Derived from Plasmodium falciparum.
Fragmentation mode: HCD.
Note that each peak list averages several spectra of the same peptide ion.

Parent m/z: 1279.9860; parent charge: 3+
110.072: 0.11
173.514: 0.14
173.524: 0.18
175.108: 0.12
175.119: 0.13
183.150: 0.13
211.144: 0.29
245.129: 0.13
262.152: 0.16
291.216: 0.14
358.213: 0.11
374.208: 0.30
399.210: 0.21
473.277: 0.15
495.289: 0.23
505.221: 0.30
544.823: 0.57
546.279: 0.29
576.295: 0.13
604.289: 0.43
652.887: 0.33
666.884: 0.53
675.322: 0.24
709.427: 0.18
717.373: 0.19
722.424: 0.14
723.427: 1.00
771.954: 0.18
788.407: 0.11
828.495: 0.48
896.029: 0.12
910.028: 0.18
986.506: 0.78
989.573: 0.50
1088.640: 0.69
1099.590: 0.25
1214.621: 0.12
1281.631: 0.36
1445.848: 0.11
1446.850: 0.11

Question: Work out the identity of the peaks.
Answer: 175.119 y1, 262.152 y2, 399.210 y3, 546.279 y4, 675.322 y5, 788.407 y6, 986.506 y8, 1099.590 y9, 1214.621 y10, 505.221 b3, 604.289 b4, 717.373 b5, 989.573 b6, 495.289 b6^2, 1088.640 b7, 544.823 b7^2, 666.884 b9^2, 1445.848 b10, 723.427 b10^2, 771.954 b11^2, 828.495 b12^2, 910.028 b13^2, 576.295 a4, 183.150 int LP-CO, 211.144 int LP, 245.129 int PF, 358.213 int PFL, 374.208 int PLY, 473.277 int PLYV, 110.072 immonium H, 1446.850 b10 13C

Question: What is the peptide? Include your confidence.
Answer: [+144.1021]-DMNVIK[+144.1021]VPFLPLYVTTC[+57.0215]DNDDLPTLEFHSR, probability 99%

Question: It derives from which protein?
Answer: Plasmepsin IV (PMIV, Q8IM16), residues 354 to 383.

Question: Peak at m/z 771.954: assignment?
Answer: The ion at m/z 771.954 is b11^2, corresponding to the first 11 residues (DMNVIKVPFLP), charge 2+.

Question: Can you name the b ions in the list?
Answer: b3, b4, b5, b6, b7, b9, b10, b11, b12 and b13.

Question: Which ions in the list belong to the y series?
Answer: y1, y2, y3, y4, y5, y6, y8, y9 and y10.